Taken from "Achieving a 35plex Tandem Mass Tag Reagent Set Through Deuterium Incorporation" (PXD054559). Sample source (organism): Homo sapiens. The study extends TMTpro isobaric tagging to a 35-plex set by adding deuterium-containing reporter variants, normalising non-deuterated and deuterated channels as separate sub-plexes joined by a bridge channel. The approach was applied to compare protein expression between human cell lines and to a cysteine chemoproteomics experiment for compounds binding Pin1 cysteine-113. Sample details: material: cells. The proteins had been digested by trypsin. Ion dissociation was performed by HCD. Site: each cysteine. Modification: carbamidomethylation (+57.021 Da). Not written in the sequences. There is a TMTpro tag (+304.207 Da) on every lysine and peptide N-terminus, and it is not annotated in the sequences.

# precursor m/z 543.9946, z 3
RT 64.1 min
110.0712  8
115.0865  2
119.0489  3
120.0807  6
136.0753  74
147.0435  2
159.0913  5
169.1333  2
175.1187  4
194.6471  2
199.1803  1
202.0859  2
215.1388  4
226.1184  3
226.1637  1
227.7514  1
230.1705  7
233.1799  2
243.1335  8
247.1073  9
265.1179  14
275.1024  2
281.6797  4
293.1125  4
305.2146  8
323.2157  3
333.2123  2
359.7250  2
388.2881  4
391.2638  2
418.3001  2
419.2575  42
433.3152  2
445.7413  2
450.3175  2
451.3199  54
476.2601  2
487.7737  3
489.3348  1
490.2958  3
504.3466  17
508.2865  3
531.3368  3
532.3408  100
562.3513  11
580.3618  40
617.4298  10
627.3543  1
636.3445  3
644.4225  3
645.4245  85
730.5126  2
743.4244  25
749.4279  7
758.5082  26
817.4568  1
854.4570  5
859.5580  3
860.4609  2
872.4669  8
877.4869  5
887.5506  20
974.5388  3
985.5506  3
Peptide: NLLLEYEK
Confidence: 0.99
Alternative assignments: none
PTMs: only the fixed ones
Calculated mass: 1628.9635 Da
Precursor error: -0.9 ppm
Explained intensity: 83%
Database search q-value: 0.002
Organism: Homo sapiens
Stretches of unproven order: none
Fragment assignments:
immonium Y 136.0753
LE-CO internal 215.1388
y1++ 226.1637
LE internal 243.1335
EY-CO internal 265.1179
EY-H2O internal 275.1024
y2-H2O++ 281.6797
EY internal 293.1125
whole tag 305.2146
a1 391.2638
b1 419.2575
y1 451.3199
a2 504.3466
b2 532.3408
y2-H2O 562.3513
y2 580.3618
a3 617.4298
b3 645.4245
a4 730.5126
y3 743.4244
b4 758.5082
y4-H2O 854.4570
a5 859.5580
y4 872.4669
b5 887.5506
y5 985.5506